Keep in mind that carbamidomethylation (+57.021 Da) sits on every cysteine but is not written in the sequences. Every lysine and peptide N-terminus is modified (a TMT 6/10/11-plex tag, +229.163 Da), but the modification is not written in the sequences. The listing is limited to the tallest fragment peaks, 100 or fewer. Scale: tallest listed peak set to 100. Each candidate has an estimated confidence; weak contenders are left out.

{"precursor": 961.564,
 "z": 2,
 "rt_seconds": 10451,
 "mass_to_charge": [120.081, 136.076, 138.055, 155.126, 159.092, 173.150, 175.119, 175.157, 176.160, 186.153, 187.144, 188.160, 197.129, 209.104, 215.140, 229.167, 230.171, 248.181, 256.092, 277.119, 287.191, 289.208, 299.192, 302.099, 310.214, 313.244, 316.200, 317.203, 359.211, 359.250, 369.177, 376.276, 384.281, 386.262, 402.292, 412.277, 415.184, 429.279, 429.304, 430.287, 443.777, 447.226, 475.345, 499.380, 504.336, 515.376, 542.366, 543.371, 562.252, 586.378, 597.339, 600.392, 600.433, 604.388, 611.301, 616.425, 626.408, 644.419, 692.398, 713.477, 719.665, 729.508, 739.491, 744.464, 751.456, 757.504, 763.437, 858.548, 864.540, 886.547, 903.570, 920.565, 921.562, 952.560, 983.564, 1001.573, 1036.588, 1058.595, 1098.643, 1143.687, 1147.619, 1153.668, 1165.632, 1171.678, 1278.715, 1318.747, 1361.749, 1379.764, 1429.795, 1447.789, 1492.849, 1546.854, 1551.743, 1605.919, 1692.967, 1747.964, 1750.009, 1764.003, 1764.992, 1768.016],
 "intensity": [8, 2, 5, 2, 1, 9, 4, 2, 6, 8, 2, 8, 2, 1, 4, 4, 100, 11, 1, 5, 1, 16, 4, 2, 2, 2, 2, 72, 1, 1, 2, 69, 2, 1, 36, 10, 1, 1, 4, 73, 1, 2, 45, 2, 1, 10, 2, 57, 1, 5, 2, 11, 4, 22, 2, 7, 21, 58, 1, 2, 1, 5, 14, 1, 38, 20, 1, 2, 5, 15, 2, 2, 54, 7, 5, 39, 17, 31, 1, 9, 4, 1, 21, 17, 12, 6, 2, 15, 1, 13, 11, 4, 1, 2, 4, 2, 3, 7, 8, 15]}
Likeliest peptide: SILTIEDGIFEVK [99%]
Elemental formula: C83[13C]8H150N16[15N]2O26; Calculated monoisotopic mass: 1921.1178 Da; Intensity explained: 86%; Cleavages seen: 12 of 12; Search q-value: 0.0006; Precursor neutral mass: 1921.113 Da; Order not fixed by the main ion series: none
Annotated peaks:
120.08,imm. F
187.14,internal LT-CO
197.13,internal LT-H2O
215.14,internal LT
230.17,intact tag
277.12,internal FE
289.21,a1
302.10,internal EDG
317.20,b1
359.25,y1-NH3
376.28,y1
402.29,a2
412.28,b2-H2O
415.18,internal IEDG
430.29,b2
447.23,internal GIFE
475.35,y2
515.38,a3
543.37,b3
586.38,y3-H2O
604.39,y3
616.43,a4
626.41,b4-H2O
644.42,b4
729.51,a5
739.49,b5-H2O
751.46,y4
757.50,b5
858.55,a6
864.54,y5
886.55,b6
921.56,y6
952.56,precursor-H2O^2
983.56,b7-H2O
1001.57,b7
1036.59,y7
1058.60,b8
1143.69,a9
1147.62,y8-H2O
1153.67,b9-H2O
1165.63,y8
1171.68,b9
1278.72,y9
1318.75,b10
1361.75,y10-H2O
1379.76,y10
1447.79,b11
1492.85,y11
1546.85,b12
1605.92,y12

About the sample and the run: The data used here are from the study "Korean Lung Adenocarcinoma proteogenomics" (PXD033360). Organism: Homo sapiens. Conditions of this sample: material: lung tissue; clinical group: never-smoker lung adenocarcinoma without EGFR or ALK alteration; extract: tryptic peptides, high-pH reversed-phase fraction, global proteome; fraction: 1. Protease for the digest: trypsin. Fragment spectra were generated by HCD and measured on Q Exactive.